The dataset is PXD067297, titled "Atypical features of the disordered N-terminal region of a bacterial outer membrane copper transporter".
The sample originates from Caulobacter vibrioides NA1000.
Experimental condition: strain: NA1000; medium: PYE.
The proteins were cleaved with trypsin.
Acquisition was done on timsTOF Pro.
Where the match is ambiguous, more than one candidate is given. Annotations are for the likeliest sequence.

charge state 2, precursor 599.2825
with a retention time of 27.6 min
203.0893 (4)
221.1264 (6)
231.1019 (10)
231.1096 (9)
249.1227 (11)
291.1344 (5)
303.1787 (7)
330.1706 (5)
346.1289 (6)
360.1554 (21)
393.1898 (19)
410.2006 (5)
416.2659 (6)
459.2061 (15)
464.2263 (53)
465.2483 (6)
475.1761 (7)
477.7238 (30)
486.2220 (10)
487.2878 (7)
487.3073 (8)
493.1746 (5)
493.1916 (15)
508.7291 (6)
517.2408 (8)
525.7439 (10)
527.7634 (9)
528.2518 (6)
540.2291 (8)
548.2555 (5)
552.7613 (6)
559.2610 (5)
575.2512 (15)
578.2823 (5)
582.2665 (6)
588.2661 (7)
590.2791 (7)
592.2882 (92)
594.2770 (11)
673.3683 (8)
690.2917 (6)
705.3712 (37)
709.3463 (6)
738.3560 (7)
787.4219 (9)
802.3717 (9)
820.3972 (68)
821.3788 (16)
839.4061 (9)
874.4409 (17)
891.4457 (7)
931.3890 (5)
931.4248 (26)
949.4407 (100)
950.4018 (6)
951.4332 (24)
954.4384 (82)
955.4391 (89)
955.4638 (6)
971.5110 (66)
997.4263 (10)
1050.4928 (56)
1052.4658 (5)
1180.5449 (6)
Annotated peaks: 393.19: y3 +MSR | 464.23: y4 +A | 592.29: y5 +Q | 705.37: y6 +L | 820.40: y7 +D | 949.44: y8 +E | 1050.49: y9 +T | 525.74: y9++ | 249.12: b2 +FT | 493.19: b4 +ED | 575.25: y5-NH3 | 931.42: y8-H2O | 517.24: y9-NH3++ | 231.11: b2-H2O | 360.16: b3-H2O | 475.18: b4-H2O | 588.27: b5-H2O | 221.13: a2 | 590.28: parent-H2O++ | 459.21: internal TEDL | 486.22: internal EDLQ
Call: FTEDLQAMSR
ID confidence: 0.99
Alternative assignments: none close
Modifications: none
Elemental formula: C50H80N14O18S
Monoisotopic mass: 1196.5496 Da
Precursor error: +0.7 ppm
Bonds covered: 7 of 9
From protein: prephenate dehydrogenase (CCNA_02307, A0A0H3CA35)
Organism: Caulobacter vibrioides
Precursor neutral mass: 1196.550 Da
Order taken from the database: M8-R10